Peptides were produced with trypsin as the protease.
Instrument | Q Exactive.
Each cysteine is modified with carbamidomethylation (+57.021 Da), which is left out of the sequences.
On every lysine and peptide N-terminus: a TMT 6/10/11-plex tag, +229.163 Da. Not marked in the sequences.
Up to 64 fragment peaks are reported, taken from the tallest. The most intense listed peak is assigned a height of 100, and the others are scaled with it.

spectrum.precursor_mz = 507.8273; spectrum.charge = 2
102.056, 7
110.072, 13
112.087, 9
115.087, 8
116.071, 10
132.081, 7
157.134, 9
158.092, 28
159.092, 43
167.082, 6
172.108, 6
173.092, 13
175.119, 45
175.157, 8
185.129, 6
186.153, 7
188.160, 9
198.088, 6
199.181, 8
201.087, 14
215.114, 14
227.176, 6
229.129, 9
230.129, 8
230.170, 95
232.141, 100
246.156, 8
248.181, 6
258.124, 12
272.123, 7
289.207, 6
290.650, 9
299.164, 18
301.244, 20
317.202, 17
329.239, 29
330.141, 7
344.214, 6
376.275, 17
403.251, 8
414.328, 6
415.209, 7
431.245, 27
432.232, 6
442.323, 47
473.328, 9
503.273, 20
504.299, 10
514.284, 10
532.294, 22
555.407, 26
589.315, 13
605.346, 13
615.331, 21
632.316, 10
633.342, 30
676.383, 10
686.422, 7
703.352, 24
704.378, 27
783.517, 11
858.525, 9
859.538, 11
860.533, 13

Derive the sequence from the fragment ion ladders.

The neutral mass calculated from the precursor m/z 507.8273 and charge 2+ is 1013.640 Da.

Reading the y ions from the C-terminus, with water plus a proton (19.018) as the start:
y1 175.119: +156.101 = R
y2 232.141: +57.022 = G
y? 686.422: +454.281 = residues left unassigned
What is left from the last y ion to MH+: 328.23 = V with the terminal +229.16

From a start of one proton (1.007), the b ions read from the N-terminal end:
b1 329.239: +328.232 = V with the terminal +229.16
b2 442.323: +113.084 = L/I
b3 555.407: +113.084 = L/I
b5 783.517: +228.110 = a gap that could be D + L/I, or E + V, or M + P
MH+ - H2O - last b ion: 213.12 = a gap that could be G + R, or N + V

So far the sequence reads VLL{228.110}GR, with masses in place of the unread parts. Leu and Ile weigh the same, so both are written L.

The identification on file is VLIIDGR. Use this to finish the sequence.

228.110 = ID (calculated 228.111)
The peptide's calculated mass is 1013.644 Da.

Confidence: highly likely, 95%
Assigned peaks:
ion	m/z
R-NH3 immonium	112.09
y1-NH3	158.09
y1	175.12
y2-NH3	215.11
cleaved tag	230.17
y2	232.14
a1	301.24
b1	329.24
y3-NH3	330.14
a2	414.33
b2	442.32
b3	555.41
y6	686.42
b5	783.52